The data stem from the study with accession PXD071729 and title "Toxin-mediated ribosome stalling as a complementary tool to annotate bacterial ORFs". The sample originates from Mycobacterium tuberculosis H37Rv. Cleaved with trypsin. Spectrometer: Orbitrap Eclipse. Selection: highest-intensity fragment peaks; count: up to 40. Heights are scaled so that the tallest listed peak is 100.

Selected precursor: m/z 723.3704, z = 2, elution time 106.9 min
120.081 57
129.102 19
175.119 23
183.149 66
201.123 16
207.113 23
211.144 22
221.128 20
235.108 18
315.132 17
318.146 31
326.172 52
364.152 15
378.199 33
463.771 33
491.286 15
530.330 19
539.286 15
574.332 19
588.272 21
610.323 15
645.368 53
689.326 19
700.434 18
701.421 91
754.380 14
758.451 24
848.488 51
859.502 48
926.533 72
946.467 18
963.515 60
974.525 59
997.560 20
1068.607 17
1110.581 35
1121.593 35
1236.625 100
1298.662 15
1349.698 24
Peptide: FSTFDFPLLSSGK [0.99]
Elemental formula: C69H100N14O20
Precursor error: +1.7 ppm
Matched intensity: 35%
Protein's organism: Mycobacterium tuberculosis
Neutral mass: 1444.726 Da
Residues whose order the peaks leave open: P7-L8, S10-K13
Annotated peaks: 378.199 y4, 491.286 y5, 701.421 y7, 848.488 y8, 963.515 y9, 1110.581 y10, 1298.662 y12, 235.108 b2, 129.102 y1-H2O, 318.146 b3-H2O, 207.113 a2, 364.152 internal-TFD, 120.081 immonium F